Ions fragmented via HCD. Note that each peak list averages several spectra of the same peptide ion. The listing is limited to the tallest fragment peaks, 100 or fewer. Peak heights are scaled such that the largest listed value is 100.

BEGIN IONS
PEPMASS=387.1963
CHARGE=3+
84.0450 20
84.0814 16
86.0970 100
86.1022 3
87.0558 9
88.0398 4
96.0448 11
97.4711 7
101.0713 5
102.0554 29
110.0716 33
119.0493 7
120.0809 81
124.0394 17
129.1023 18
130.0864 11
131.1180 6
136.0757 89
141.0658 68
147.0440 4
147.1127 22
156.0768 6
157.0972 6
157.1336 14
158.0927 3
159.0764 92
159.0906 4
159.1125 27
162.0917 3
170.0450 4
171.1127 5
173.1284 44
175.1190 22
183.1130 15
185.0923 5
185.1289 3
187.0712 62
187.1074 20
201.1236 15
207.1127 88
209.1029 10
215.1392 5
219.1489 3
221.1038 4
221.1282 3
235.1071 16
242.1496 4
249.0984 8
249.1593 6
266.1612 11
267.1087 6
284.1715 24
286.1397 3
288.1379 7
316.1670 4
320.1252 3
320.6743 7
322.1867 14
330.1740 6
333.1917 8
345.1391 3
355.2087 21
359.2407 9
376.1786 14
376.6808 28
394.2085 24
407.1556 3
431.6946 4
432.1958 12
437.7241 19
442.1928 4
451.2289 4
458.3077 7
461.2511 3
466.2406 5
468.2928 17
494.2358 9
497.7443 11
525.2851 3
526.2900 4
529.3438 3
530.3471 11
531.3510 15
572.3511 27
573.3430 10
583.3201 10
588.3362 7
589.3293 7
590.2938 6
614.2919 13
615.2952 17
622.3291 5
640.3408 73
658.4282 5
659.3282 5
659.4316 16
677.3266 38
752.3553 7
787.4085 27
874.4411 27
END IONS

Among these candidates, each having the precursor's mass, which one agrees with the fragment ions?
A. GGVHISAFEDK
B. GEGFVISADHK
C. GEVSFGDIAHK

The answer is GEVSFGDIAHK, option C.

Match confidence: confident
Ion assignments:
- E-H2O immonium, 84.0450
- K-NH3 immonium, 84.0814
- L/I immonium, 86.0970
- D immonium, 88.0398
- E immonium, 102.0554
- H immonium, 110.0716
- F immonium, 120.0809
- y_1-H2O, 129.1023
- y_1-NH3, 130.0864
- y_1, 147.1127
- a_2, 159.0764
- b_2, 187.0712
- y_2-H2O, 266.1612
- y_2, 284.1715
- b_3, 286.1397
- internal FGD, 320.1252
- y_6 2+, 320.6743
- internal IAH, 322.1867
- y_3, 355.2087
- y_7 2+, 394.2085
- internal SFGD, 407.1556
- y_8 2+, 437.7241
- y_4, 468.2928
- y_5, 583.3201
- y_6-H2O, 622.3291
- y_6, 640.3408
- y_7, 787.4085
- y_8, 874.4411